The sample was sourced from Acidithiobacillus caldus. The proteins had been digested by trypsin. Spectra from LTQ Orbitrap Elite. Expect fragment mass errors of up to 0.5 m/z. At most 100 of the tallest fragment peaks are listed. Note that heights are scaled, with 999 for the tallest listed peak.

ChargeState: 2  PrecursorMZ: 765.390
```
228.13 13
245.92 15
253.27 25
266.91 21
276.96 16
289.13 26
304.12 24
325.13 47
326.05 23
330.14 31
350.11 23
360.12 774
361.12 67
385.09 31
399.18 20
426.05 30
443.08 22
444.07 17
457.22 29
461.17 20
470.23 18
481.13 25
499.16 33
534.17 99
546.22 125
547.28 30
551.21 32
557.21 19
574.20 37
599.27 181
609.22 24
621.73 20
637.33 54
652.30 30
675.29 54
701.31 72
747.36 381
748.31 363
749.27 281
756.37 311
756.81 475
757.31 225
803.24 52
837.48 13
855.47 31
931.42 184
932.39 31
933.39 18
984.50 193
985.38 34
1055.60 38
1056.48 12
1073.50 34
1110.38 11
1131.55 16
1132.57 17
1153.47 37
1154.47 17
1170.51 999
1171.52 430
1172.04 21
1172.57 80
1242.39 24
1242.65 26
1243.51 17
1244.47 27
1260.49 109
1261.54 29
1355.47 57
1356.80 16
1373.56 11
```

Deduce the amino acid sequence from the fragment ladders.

A precursor at m/z 765.390 with charge 2+ means a neutral mass of 1528.765 Da.

From the C-terminus, the y series, with water plus one proton (19.018) as its origin:
y? 360.12: +341.10 = a stretch that the mass alone does not identify
y? 546.22: +186.10 = a gap that could be W, or A + D, or E + G, or S + V
y? 675.29: +129.07 = E
y? 803.24: +127.95 = K/Q
y? 931.42: +128.18 = K/Q
y? 1260.49: +329.07 = a stretch that the mass alone does not identify
Between the last y ion and the whole peptide (MH+): 269.28 = a gap that could be L/I + R

From a start of one proton (1.007), the b ions read from the N-terminal end:
b? 399.18: +398.17 = a stretch that the mass alone does not identify
b? 470.23: +71.05 = A
b? 599.27: +129.04 = E
b? 855.47: +256.20 = a mass that would fit K/Q + K/Q
b? 984.50: +129.03 = E
b? 1055.60: +71.10 = A
b? 1170.51: +114.91 = D
b? 1355.47: +184.96 = a gap that could be A + N, or G + K/Q
MH+ - H2O - last b ion: 156.29 = R

Between the cleavages of b 399.18 and y 1260.49, by the precursor mass: 128.89 = E

These singly charged ions give only part of the sequence: [gap 269.28]EAE(K/Q)(K/Q)EAD[gap 184.96]R.

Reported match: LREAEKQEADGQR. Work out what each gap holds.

269.28 Da is LR, whose residues add up to 269.185.
184.96 Da is GQ, whose residues add up to 185.080.
Peptide mass: 1528.759 Da (calculated).

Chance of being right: 99%
Peak assignments: 360.12 is y_3 +GQR; 546.22 is y_5 +AD; 675.29 is y_6 +E; 803.24 is y_7 +Q; 931.42 is y_8 +K; 1260.49 is y_11 +EAE; 399.18 is b_3 +LRE; 470.23 is b_4 +A; 599.27 is b_5 +E; 855.47 is b_7 +KQ; 984.50 is b_8 +E; 1055.60 is b_9 +A; 1170.51 is b_10 +D; 1355.47 is b_12 +GQ; 1242.65 is y_11-H2O; 1153.47 is b_10-NH3; 756.81 is prec-H2O²⁺; 361.12 is y_3 13C; 547.28 is y_5 13C; 932.39 is y_8 13C; 985.38 is b_8 13C; 1056.48 is b_9 13C; 1154.47 is b_10-NH3 13C; 1171.52 is b_10 13C; 1261.54 is y_11 13C